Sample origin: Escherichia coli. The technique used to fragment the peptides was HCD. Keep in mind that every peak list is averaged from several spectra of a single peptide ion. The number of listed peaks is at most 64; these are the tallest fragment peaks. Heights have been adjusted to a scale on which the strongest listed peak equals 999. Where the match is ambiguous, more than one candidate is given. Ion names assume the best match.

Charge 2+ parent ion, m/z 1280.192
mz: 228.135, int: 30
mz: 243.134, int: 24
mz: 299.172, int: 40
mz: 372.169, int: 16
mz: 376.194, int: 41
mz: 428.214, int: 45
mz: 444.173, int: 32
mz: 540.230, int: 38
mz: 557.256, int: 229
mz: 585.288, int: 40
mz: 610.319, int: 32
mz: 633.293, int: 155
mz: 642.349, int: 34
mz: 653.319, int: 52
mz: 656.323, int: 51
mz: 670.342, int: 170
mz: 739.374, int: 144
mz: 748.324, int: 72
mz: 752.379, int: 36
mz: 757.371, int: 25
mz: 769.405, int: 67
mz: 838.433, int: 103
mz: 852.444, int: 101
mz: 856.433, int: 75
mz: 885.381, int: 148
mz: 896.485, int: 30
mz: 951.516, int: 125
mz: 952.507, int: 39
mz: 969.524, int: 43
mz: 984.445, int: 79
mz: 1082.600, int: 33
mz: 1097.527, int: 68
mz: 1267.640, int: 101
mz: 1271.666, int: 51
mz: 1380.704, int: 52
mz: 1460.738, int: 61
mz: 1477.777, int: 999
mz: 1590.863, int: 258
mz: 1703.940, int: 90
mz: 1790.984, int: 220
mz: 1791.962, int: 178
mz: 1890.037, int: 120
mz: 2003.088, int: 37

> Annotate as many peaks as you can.
376.194: y3 +SNR, 633.293: y5 +QE, 748.324: y6 +D, 885.381: y7 +H, 984.445: y8 +V, 1097.527: y9 +L, 1267.640: y11 +GL, 1380.704: y12 +L, 1477.777: y13 +P, 739.374: y13^2, 1590.863: y14 +L, 1703.940: y15 +L, 1790.984: y16 +S, 1890.037: y17 +V, 2003.088: y18 +I, 299.172: b3 +AIN, 428.214: b4 +E, 557.256: b5 +E, 670.342: b6 +I, 769.405: b7 +V, 856.433: b8 +S, 969.524: b9 +L, 1082.600: b10 +L, 1460.738: y13-NH3, 540.230: b5-NH3, 653.319: b6-NH3, 752.379: b7-NH3, 838.433: b8-H2O, 951.516: b9-H2O, 952.507: b9-NH3, 642.349: a6, 1271.666: parent-NH3^2, 228.135: IN internal, 243.134: EI internal, 372.169: EEI internal, 1791.962: y16 isotope

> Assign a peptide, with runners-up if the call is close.
AINEEIVSLLPLGLLVHDQESNR
ID confidence: 99%

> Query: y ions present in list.
y3, y5, y6, y7, y8, y9, y11, y12, y13, y14, y15, y16, y17 and y18.

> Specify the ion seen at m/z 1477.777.
The signal at m/z 1477.777 is annotated y13: the last 13 residues (PLGLLVHDQESNR), charge 1+.

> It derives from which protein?
Phosphotransferase RcsD (rcsD, P39838), residues 355 to 377.